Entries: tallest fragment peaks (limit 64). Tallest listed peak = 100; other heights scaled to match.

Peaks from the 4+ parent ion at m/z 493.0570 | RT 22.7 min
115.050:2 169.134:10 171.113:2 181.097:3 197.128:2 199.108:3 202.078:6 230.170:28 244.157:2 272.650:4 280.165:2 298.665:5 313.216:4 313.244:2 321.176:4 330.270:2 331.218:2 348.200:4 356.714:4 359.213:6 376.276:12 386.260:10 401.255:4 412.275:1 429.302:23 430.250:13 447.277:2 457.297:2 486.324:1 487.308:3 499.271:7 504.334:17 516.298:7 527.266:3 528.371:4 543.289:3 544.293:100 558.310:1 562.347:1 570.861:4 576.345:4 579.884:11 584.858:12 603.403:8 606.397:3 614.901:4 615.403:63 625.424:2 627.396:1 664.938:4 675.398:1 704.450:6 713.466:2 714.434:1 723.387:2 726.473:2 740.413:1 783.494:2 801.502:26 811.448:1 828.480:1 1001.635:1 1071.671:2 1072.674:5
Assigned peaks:
169.13  internal PV-CO
171.11  internal VA
181.10  internal PT-H2O
197.13  internal PV
199.11  internal PT
230.17  cleaved tag
244.16  y2-NH3++
331.22  a1
359.21  b1
376.28  y1
401.26  y5++
429.30  internal AK(+229.16)
430.25  b2
486.32  y2-H2O
487.31  y2-NH3
504.33  y2
516.30  a3
527.27  b3-NH3
528.37  internal VAK(+229.16)
544.29  b3
576.35  b7-NH3++
579.88  y6++
584.86  b7++
603.40  y3
606.40  y7-H2O++
615.40  y7++
625.42  internal PVAK(+229.16)
664.94  y8++
675.40  b9-NH3++
704.45  y4
713.47  y9++
723.39  b5-NH3
740.41  b5
783.49  y5-H2O
801.50  y5
811.45  b6
Shortlist: {"(+229.16)-EANPVAK(+229.16)PTVQK(+229.16)": "very high"}
Calculated mass: 1968.1976 Da
Bonds covered: 11 of 11
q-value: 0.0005
Protein match: Insulinase family protein (EU348_15440, A0A411DQ42)
Position in protein: 463-474
Measured neutral mass: 1968.199 Da
Stretches of unproven order: none

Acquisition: The biological source of the sample is Chryseobacterium sp. P567. A doxycycline-degrading bacterium, Chryseobacterium sp. WX1, was studied to understand the molecular basis of doxycycline degradation. Cells were grown in triplicate in degradation medium with or without doxycycline (50 mg/L) for 24 h, and proteomes were compared by TMT-labelled quantitative proteomics, with the pooled TMT sample fractionated into 14 runs. Experimental condition: strain: WX1; material: cells; time: 24 h; medium: doxycycline degradation medium. The digestion used trypsin. The peptide ions were fragmented by HCD; the mass spectrometer was Orbitrap Exploris 480.